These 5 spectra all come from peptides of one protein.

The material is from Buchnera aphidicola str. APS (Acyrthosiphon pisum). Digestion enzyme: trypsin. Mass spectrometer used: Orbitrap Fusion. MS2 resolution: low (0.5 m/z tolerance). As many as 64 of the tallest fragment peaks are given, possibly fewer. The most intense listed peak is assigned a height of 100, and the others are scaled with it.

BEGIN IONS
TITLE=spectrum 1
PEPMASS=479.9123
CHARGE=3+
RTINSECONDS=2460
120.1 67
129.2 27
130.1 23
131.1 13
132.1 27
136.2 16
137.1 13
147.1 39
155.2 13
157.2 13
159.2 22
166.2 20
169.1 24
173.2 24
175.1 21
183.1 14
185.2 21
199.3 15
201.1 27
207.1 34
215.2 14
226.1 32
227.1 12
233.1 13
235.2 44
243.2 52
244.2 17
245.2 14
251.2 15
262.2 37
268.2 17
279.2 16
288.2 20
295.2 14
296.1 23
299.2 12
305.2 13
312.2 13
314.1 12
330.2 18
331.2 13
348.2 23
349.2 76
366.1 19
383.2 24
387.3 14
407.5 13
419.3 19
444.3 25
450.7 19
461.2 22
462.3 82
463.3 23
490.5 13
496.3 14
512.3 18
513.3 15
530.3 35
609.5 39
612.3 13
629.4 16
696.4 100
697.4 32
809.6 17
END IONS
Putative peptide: NQSAEVLSFLSDK (0.99)
What each peak is: [(120.1, "F immonium"), (129.2, "y1-H2O"), (147.1, "y1"), (226.1, "b2-NH3"), (243.2, "b2"), (262.2, "y2"), (305.2, "y5^2"), (312.2, "b3-H2O"), (330.2, "b3"), (349.2, "y3"), (383.2, "b4-H2O"), (444.3, "y4-H2O"), (462.3, "y4"), (463.3, "y4 iso1"), (512.3, "b5-H2O"), (530.3, "b5"), (609.5, "y5"), (629.4, "b6"), (696.4, "y6"), (697.4, "y6 iso1"), (809.6, "y7")]

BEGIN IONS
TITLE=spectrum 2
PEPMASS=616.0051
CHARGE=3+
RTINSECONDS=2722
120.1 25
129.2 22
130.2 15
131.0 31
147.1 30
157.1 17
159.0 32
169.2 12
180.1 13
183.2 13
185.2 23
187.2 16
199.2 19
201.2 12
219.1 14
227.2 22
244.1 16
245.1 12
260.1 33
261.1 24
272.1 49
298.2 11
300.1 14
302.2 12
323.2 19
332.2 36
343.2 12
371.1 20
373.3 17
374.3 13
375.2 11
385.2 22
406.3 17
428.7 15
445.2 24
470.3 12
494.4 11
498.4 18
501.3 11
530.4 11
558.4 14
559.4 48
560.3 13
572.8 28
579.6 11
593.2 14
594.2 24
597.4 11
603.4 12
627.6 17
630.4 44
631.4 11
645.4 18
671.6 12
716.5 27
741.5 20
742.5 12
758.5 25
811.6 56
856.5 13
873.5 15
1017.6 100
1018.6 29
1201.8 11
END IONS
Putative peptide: SALLLM(+15.99)AIGSDQAGEILK (0.99)
What each peak is: [(131.0, "a2"), (147.1, "y1"), (159.0, "b2"), (187.2, "y3^2"), (260.1, "y2"), (272.1, "b3"), (373.3, "y3"), (385.2, "b4"), (470.3, "a5"), (498.4, "b5"), (559.4, "y5"), (560.3, "y5 iso1"), (630.4, "y6"), (631.4, "y6 iso1"), (645.4, "b6"), (716.5, "b7"), (758.5, "y7"), (811.6, "b8-H2O"), (856.5, "y8-NH3"), (873.5, "y8"), (1017.6, "y10"), (1018.6, "y10 iso1"), (1201.8, "y12")]

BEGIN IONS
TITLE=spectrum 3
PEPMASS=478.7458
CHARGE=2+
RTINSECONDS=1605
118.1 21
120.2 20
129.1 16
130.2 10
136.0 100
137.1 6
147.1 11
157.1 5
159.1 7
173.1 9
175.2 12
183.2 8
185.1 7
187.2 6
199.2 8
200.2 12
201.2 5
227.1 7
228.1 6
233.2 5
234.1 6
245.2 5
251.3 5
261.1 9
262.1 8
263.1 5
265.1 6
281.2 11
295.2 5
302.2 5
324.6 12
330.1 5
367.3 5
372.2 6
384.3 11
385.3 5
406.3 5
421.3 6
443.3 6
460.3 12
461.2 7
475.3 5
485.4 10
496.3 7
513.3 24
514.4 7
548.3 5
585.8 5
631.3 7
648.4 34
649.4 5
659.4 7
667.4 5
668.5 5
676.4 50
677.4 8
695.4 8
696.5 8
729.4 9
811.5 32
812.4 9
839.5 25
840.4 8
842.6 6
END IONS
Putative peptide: NLREYYV (0.99)
What each peak is: [(118.1, "y1"), (136.0, "Y immonium"), (200.2, "a2"), (281.2, "y2"), (367.3, "b3-NH3"), (384.3, "b3"), (496.3, "b4-NH3"), (513.3, "b4"), (514.4, "b4 iso1"), (648.4, "a5"), (659.4, "b5-NH3"), (676.4, "b5"), (677.4, "b5 iso1"), (729.4, "y5"), (811.5, "a6"), (839.5, "b6"), (840.4, "b6 iso1"), (842.6, "y6")]

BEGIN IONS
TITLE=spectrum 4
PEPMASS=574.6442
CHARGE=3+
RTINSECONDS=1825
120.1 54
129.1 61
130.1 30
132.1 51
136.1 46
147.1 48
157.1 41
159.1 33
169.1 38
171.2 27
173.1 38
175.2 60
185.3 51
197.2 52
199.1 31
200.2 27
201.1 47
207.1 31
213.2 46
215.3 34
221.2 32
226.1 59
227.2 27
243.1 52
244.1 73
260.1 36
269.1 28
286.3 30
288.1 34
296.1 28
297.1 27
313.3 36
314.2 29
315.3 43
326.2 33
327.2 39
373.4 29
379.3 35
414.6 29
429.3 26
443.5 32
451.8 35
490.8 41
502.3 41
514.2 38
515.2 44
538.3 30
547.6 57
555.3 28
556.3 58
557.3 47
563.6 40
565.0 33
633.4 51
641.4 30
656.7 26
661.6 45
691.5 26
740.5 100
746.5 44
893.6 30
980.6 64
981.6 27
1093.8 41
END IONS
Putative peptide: NQSAEVLSFLSDKKR (0.99)
What each peak is: [(120.1, "F immonium"), (175.2, "y1"), (243.1, "b2"), (490.8, "y8^2"), (547.6, "y9^2"), (633.4, "y5"), (661.6, "y11^2"), (740.5, "y13^2"), (746.5, "y6"), (893.6, "y7"), (980.6, "y8"), (981.6, "y8 iso1"), (1093.8, "y9")]

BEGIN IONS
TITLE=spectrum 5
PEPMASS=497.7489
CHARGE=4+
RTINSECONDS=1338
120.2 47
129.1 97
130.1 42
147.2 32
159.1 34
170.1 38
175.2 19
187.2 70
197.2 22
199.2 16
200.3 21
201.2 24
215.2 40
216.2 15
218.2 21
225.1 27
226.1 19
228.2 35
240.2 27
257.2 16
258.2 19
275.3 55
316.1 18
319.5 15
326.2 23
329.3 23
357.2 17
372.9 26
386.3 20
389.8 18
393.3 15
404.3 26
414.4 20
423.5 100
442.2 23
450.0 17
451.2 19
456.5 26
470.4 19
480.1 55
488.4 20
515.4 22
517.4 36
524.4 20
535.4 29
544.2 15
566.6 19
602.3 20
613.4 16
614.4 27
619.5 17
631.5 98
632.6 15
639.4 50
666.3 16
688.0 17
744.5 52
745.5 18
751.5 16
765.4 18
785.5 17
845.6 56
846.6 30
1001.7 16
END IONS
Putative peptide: NMSHTESNELTLNLEKK (0.99)
What each peak is: [(147.2, "y1"), (218.2, "a2"), (228.2, "b2-H2O"), (275.3, "y2"), (372.9, "y6^2"), (386.3, "y3-H2O"), (404.3, "y3"), (423.5, "y7^2"), (442.2, "a4 or b8-H2O^2"), (451.2, "b8^2"), (470.4, "b4"), (480.1, "y8^2"), (517.4, "y4"), (613.4, "y5-H2O"), (631.5, "y5"), (632.6, "y5 iso1"), (744.5, "y6"), (745.5, "y6 iso1"), (845.6, "y7"), (846.6, "y7 iso1")]

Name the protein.
Flagellar motor switch protein FliG (fliG, P57176).

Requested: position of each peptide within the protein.
SALLLMAIGSDQAGEILK (9-26), NQSAEVLSFLSDK (140-152), NQSAEVLSFLSDKKR (140-154), NMSHTESNELTLNLEKK (277-293), NLREYYV (325-331).

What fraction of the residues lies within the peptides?
They cover 57 of 331 residues (17%).